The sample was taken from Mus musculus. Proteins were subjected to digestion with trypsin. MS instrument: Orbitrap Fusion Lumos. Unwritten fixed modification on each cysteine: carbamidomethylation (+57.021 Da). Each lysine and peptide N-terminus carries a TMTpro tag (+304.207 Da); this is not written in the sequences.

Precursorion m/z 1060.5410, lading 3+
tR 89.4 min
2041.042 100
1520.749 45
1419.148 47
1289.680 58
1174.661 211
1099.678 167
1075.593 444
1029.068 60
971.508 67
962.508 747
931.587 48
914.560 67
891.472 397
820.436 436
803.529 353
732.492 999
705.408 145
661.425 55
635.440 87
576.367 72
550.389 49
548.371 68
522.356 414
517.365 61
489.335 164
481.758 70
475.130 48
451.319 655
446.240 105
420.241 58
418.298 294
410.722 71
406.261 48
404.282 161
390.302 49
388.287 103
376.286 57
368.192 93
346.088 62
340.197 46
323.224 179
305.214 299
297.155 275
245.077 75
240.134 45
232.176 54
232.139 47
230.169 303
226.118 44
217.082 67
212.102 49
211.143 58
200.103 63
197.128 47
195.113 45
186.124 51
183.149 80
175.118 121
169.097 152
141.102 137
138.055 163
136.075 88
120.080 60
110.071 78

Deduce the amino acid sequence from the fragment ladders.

The precursor, m/z 1060.5410 with charge state 3+, has neutral mass 3178.601 Da.

Take water plus a proton (19.018) as the start and read the y series from the C-terminus:
y1 451.319: +432.301 = K(+304.21)
y2 522.356: +71.037 = A
y3 635.440: +113.084 = L/I
y4 732.492: +97.052 = P
y5 803.529: +71.037 = A
y6 931.587: +128.058 = Q
y8 1099.678: +168.091 = possibly A + P
Remainder from the last y ion to MH+: 2079.93 = a gap of unknown composition

With a proton (1.007) as the starting point, the b ladder from the N-terminus reads:
b1 418.298: +417.291 = L/I with the terminal +304.21
b2 489.335: +71.037 = A
b3 576.367: +87.032 = S
b4 705.408: +129.041 = E
b5 820.436: +115.028 = D
b6 891.472: +71.036 = A
b7 962.508: +71.036 = A
b8 1075.593: +113.085 = L/I
b9 1174.661: +99.068 = V
b10 1289.680: +115.019 = D

b 1289.680 plus y 1099.678 differs from the neutral mass plus two protons by 791.26 = a gap of unknown composition

Sequence with mass gaps: LASEDAALVD{791.26}{168.091}QAPLAK. L stands for leucine or isoleucine, which have the same mass.

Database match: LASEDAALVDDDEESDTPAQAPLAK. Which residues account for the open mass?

DDEESDT accounts for the 791.26 gap (calc. 791.246).
PA accounts for the 168.091 gap (calc. 168.090).
Calculated mass 3178.601 Da; observed 3178.601 Da.

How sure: very strong
Assigned peaks: 141.102: internal PA-CO, 169.097: internal PA, 183.149: internal PL-CO, 200.103: internal AQ, 211.143: internal PL, 217.082: internal SE, 245.077: internal ED, 297.155: internal PAQ, 305.214: tag ion, 346.088: internal DDD, 368.192: internal PAQA, 390.302: a1, 418.298: b1, 451.319: y1, 475.130: internal DDDE, 489.335: b2, 522.356: y2, 548.371: a3, 576.367: b3, 635.440: y3, 705.408: b4, 732.492: y4, 803.529: y5, 820.436: b5, 891.472: b6, 914.560: y6-NH3, 931.587: y6, 962.508: b7, 1075.593: b8, 1099.678: y8, 1174.661: b9, 1289.680: b10